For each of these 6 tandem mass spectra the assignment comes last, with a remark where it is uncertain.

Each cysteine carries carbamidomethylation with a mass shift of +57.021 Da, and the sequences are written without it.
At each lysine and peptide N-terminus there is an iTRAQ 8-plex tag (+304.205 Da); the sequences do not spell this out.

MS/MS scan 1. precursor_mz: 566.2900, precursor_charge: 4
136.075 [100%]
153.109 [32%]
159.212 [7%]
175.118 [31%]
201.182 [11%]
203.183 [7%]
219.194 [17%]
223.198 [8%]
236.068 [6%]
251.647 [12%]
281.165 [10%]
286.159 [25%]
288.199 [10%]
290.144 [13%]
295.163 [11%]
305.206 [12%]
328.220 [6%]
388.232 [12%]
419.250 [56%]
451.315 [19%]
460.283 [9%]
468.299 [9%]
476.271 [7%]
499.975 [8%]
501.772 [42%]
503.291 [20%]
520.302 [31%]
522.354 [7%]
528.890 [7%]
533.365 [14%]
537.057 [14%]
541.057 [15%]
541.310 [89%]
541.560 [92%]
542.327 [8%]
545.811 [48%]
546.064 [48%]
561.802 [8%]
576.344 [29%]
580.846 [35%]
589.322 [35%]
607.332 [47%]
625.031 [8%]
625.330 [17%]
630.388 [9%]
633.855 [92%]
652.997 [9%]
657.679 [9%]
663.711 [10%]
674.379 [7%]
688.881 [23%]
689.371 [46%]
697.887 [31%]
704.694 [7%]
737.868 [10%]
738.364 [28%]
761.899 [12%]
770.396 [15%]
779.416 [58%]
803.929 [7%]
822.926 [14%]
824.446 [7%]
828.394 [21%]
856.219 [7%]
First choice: NTSYQDS[+79.9663]FKTNLR - 99%
Monoisotopic mass: 2261.1303 Da
Stretches of unproven order: Q5-D6, S7-F8, T10-N11
Marked peaks:
imm Y 136.075
y1 175.118
y2 288.199
intact tag 305.206
b1 419.250
y5 2+ 468.299
y4 503.291
b2 520.302
y7-H3PO4 2+ 576.344
b3-H2O 589.322
b3 607.332
y7 2+ 625.330
y8-H3PO4 2+ 633.855
y9-H3PO4 2+ 697.887
y9-H2O 2+ 737.868
y9-NH3 2+ 738.364
b4 770.396
y10-H3PO4 2+ 779.416
y11-H3PO4 2+ 822.926
y10 2+ 828.394

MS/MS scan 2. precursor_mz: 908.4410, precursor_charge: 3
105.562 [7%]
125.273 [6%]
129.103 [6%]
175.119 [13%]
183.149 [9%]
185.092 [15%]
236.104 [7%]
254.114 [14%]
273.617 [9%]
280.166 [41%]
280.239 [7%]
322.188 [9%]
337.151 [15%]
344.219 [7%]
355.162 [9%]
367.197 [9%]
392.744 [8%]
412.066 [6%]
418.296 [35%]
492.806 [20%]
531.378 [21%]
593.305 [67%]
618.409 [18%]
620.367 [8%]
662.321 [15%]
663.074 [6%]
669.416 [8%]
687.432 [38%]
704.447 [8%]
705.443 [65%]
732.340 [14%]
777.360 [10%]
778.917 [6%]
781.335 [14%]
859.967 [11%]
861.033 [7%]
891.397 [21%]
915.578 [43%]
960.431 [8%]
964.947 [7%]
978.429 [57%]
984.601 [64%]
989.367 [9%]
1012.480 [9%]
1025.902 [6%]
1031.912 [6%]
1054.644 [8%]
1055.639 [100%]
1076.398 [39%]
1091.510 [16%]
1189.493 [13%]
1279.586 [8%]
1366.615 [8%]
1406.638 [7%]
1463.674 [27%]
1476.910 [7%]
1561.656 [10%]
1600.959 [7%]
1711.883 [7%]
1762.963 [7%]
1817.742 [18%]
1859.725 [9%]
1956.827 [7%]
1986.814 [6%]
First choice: LLSSP[+15.9949]LCAPSSTLSNDS[+79.9663]PSSFR - 99%
Monoisotopic mass: 2722.2828 Da
Stretches of unproven order: P5-A8, P9-T12, N15-S17, P18-S20
Marked peaks:
y1 175.119
internal-PS 185.092
y2 322.188
b1 418.296
b2 531.378
y5 593.305
b3 618.409
y6-H3PO4 662.321
b4-H2O 687.432
b4 705.443
y14-H3PO4 2+ 732.340
y7-H3PO4 777.360
y14 2+ 781.335
y8-H3PO4 891.397
y9-H3PO4 978.429
y8 989.367
y9 1076.398
y10-H3PO4 1091.510
y10 1189.493
y12-H3PO4 1279.586
y13-H3PO4 1366.615
y14-H3PO4 1463.674
y14 1561.656

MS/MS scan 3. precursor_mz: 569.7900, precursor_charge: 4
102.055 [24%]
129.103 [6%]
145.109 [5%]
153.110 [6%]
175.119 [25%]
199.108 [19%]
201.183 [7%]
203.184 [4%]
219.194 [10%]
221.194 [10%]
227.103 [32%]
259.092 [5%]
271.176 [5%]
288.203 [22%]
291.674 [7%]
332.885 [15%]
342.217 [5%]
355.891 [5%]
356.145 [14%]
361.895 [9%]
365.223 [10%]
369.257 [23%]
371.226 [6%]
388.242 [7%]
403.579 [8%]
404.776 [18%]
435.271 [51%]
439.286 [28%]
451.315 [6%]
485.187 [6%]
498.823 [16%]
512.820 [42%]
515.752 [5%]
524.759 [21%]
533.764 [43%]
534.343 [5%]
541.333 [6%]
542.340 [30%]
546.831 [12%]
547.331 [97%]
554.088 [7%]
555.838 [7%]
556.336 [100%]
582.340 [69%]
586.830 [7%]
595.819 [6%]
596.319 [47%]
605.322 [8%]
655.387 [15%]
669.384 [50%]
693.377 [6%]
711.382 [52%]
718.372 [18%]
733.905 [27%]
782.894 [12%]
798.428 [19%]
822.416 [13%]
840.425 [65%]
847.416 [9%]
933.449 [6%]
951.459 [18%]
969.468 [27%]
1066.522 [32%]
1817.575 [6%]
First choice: not identified

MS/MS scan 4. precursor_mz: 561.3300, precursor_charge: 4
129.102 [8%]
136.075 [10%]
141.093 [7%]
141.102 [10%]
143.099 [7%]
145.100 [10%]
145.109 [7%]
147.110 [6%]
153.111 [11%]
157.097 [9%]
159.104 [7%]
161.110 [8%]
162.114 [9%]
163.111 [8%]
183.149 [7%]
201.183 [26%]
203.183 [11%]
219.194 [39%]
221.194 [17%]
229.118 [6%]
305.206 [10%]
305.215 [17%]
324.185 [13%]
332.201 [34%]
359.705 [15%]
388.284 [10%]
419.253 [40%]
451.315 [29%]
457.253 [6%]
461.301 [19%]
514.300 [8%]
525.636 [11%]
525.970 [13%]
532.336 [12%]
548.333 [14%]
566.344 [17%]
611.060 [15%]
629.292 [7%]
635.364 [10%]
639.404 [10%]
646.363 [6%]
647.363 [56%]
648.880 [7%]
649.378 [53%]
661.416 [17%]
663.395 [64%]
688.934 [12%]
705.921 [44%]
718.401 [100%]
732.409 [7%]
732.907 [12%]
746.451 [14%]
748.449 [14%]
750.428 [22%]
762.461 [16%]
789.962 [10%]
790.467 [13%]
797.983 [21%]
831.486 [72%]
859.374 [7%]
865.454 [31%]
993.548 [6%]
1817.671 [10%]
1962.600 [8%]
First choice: NLDALLKDSPKD selected as M+1 - 99%
Monoisotopic mass: 2240.3144 Da
Stretches of unproven order: K11-D12
Marked peaks:
internal-LD 229.118
intact tag 305.215
y3 2+ 332.201
b1 419.253
b2 532.336
y2-H2O 548.333
y2 566.344
internal-KDS 635.364
y3-NH3 646.363
b3 647.363
y6 2+ 649.378
internal-LKD 661.416
y3 663.395
b7 2+ 688.934
y7 2+ 705.921
b4 718.401
y4-H2O 732.409
b8 2+ 746.451
internal-LKDS 748.449
y4 750.428
y8 2+ 762.461
b9 2+ 789.962
b9 2+ 13C 790.467
y9 2+ 797.983
b5 831.486
y5 865.454

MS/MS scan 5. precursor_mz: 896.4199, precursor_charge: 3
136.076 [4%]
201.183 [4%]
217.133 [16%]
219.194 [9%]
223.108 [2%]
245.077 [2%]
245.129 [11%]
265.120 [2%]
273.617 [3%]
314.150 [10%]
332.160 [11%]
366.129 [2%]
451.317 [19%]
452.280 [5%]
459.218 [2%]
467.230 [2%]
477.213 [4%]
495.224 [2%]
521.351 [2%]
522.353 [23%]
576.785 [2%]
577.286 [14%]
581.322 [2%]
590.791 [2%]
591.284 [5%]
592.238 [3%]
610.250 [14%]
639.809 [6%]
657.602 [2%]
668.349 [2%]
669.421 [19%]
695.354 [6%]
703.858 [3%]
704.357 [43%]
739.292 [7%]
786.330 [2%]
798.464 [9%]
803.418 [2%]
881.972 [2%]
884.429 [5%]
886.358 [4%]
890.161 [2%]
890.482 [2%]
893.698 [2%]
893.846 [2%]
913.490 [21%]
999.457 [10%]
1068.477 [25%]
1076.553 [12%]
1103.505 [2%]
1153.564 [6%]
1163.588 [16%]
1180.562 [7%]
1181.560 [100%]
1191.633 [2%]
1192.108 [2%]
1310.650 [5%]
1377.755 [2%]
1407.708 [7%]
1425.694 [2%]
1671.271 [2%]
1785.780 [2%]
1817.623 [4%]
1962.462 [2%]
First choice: FESTDDS[+79.9663]IPFSYDEFAK selected as M+1 - 99%
Monoisotopic mass: 2685.2349 Da
Stretches of unproven order: T4-D5, S7-I8
Marked peaks:
imm Y 136.076
internal-PF-CO 217.133
internal-DE 245.077
internal-PF 245.129
internal-PFS-H2O 314.150
internal-PFS 332.160
internal-SYD 366.129
y1 451.317
b1 452.280
internal-PFSY 495.224
y2 522.353
b2 581.322
internal-PFSYD 610.250
b3 668.349
y3 669.421
y9-H2O 2+ 695.354
y9 2+ 704.357
internal-PFSYDE 739.292
y4 798.464
b5 884.429
y5 913.490
b6 999.457
b7-H3PO4 1068.477
y6 1076.553
y7 1163.588
b8-H3PO4 1181.560
y8 1310.650
y9 1407.708
y12-NH3 1785.780

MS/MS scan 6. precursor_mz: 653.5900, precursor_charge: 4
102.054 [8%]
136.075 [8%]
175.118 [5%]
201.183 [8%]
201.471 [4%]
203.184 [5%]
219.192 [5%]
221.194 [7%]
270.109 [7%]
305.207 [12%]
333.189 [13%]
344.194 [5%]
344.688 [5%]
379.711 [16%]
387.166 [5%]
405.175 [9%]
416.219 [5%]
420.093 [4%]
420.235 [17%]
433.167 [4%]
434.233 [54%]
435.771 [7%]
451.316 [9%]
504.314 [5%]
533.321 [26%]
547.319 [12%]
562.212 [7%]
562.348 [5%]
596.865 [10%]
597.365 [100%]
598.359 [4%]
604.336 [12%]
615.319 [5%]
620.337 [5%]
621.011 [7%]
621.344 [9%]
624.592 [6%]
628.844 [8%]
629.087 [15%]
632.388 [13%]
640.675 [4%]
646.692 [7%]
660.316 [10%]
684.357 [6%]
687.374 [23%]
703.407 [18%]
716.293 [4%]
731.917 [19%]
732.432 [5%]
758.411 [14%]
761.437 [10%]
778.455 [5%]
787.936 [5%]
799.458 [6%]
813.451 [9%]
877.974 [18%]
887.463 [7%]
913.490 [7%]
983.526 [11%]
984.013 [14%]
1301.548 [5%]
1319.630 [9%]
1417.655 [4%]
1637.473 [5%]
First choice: no reliable match

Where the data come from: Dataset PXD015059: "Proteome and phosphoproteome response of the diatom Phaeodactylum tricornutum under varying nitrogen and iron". The sample was sourced from Phaeodactylum tricornutum. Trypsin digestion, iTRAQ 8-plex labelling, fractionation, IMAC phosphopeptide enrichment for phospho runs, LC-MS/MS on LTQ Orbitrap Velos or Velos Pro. MS/MS acquired on LTQ Orbitrap Velos.